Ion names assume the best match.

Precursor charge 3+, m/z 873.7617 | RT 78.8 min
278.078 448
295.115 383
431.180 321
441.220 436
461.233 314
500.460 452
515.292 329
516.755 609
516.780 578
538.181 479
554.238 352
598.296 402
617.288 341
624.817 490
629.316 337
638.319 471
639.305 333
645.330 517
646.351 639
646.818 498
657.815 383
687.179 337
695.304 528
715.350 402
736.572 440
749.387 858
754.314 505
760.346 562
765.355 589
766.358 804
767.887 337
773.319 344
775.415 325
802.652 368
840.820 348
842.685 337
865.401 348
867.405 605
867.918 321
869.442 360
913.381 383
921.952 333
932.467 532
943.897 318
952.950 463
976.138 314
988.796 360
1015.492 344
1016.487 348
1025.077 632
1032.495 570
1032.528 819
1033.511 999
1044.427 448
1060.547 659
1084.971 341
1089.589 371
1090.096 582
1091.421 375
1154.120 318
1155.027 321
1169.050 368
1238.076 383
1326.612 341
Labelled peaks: nothing assigned
Interpretation: unknown
Neutral mass: 2618.263 Da

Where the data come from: This one is from Homo sapiens. Sample details: material: cerebral cortex; clinical group: Alzheimer disease; extract: sarkosyl-insoluble fraction. Digestion: trypsin. Instrument of acquisition: timsTOF Pro.